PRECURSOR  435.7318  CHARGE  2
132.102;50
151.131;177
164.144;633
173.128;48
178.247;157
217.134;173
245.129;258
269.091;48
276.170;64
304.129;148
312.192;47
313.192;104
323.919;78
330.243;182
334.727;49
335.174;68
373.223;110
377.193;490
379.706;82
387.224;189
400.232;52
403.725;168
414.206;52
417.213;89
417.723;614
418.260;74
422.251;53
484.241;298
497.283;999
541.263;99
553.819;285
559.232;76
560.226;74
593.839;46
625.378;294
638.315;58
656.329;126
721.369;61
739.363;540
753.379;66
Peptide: VPTDAGPTL, probability 0.99
Calculated mass: 869.4494 Da
Share of listed intensity explained: 20%
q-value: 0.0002
Species: Homo sapiens
Neutral mass: 869.449 Da
Order taken from the database: V1-A5
Ion assignments: y1 = 132.102, y3-H2O = 312.192, y4 = 387.224, b5 = 484.241, b6 = 541.263, b7 = 638.315, y7-H2O = 656.329, b8 = 739.363, y8-H2O = 753.379

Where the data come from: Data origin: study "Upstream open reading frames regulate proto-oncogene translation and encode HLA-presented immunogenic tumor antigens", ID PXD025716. The sample was taken from Homo sapiens. Recorded for this sample: material: CD34-enriched hematopoietic progenitor cells from mobilized blood; clinical group: benign (no hematological malignancy); extract: HLA class I peptides (W6/32 immunoaffinity); method: nano-LC-MS/MS, Orbitrap Fusion Lumos, CID, positive. Note that the peptides were measured with no protease digestion. Fragmentation used: CID.